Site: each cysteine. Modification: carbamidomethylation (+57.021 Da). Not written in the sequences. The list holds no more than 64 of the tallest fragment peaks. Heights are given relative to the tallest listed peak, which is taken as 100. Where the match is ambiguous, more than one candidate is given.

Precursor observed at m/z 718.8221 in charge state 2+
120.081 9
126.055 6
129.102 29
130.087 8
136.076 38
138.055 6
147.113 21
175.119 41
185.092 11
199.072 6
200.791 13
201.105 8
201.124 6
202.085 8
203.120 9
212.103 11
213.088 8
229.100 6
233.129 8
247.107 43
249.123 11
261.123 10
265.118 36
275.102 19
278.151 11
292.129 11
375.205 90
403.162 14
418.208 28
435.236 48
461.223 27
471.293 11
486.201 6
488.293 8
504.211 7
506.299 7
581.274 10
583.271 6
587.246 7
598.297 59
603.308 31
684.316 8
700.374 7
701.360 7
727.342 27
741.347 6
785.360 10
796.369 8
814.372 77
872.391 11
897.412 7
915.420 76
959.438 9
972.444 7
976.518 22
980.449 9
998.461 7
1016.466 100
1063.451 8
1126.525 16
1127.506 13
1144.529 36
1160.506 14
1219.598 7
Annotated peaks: 175.12 -> y(1); 435.24 -> y(3); 598.30 -> y(4); 727.34 -> y(5); 814.37 -> y(6); 915.42 -> y(7); 1016.47 -> y(8); 1144.53 -> y(9); 418.21 -> y(3)-NH3; 581.27 -> y(4)-NH3; 796.37 -> y(6)-H2O; 897.41 -> y(7)-H2O; 998.46 -> y(8)-H2O; 1126.53 -> y(9)-H2O; 1127.51 -> y(9)-NH3; 275.10 -> b(2)-H2O; 403.16 -> b(3)-H2O; 504.21 -> b(4)-H2O; 265.12 -> a(2); 233.13 -> internal-YP-CO; 261.12 -> internal-YP; 292.13 -> internal-YQ; 136.08 -> imm(Y)
Peptide: EYQTTSEYPYR
Confidence: 99%
Other candidates: none found
PTMs: none; Bond coverage: 8 of 10; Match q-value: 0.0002; Protein's organism: Apis mellifera; Neutral mass: 1435.630 Da

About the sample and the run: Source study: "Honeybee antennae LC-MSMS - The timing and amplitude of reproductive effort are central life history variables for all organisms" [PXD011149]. The origin of the sample is Apis mellifera. Digestion: trypsin. MS used: Q Exactive.